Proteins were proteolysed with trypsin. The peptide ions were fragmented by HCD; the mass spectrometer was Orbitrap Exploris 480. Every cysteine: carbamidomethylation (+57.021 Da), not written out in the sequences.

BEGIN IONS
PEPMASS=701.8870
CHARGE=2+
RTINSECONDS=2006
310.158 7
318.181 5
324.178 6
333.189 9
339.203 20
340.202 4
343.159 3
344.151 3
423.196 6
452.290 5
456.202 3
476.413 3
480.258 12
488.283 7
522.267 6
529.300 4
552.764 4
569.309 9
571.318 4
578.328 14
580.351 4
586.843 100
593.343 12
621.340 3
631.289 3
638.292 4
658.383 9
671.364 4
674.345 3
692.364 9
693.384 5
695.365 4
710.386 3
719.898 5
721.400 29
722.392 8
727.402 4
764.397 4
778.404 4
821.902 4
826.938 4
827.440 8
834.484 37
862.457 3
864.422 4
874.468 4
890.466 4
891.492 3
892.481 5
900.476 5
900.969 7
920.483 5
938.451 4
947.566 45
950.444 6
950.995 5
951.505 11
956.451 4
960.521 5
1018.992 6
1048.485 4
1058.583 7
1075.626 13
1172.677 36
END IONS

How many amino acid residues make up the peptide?
Residue count: 12.

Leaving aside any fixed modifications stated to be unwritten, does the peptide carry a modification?
Nope.

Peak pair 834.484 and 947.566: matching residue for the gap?
The distance between the peaks is 113.082, which fits the residue mass of leucine or isoleucine (L/I), 113.084.

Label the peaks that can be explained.
318.181 → int(LFG)
333.189 → y3
339.203 → int(PQL)
452.290 → int(PQLL)
480.258 → y4
578.328 → y10-NH3++
586.843 → y10++
593.343 → y5
721.400 → y6
834.484 → y7
947.566 → y8
1075.626 → y9
1172.677 → y10

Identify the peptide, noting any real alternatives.
1) TEPQLLQLFGTR [confident]